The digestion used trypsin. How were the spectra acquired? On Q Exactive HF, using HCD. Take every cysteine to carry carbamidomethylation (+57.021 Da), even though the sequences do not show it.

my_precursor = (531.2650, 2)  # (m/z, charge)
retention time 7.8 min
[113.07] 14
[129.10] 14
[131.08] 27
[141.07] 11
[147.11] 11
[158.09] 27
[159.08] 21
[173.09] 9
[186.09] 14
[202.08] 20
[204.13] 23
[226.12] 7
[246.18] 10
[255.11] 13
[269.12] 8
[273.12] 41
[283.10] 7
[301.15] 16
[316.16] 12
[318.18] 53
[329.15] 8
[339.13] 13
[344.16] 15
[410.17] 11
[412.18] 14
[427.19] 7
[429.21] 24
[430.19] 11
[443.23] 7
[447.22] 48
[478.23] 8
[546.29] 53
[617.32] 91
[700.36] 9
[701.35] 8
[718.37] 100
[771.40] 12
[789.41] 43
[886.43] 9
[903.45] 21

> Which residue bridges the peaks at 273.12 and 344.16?
The residue matching the gap of 71.04 is alanine (A), residue mass 71.04.

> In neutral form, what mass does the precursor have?
1060.515 Da, which is the difference m/z − 1.00728 multiplied by 2.

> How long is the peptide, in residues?
The peptide is 11 residues long.

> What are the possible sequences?
ASNATAVENGK - secure

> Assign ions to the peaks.
129.10 [y1-H2O], 131.08 [a2], 141.07 [b2-H2O], 147.11 [y1], 158.09 [internal NA-CO], 159.08 [b2], 173.09 [internal AT], 186.09 [internal NA], 202.08 [internal SN], 204.13 [y2], 255.11 [b3-H2O], 273.12 [b3], 301.15 [y3-NH3], 316.16 [a4], 318.18 [y3], 344.16 [b4], 427.19 [b5-H2O], 429.21 [y4-H2O], 430.19 [y4-NH3], 443.23 [y9-H2O(2+)], 447.22 [y4], 546.29 [y5], 617.32 [y6], 700.36 [y7-H2O], 701.35 [y7-NH3], 718.37 [y7], 771.40 [y8-H2O], 789.41 [y8], 886.43 [y9-NH3], 903.45 [y9]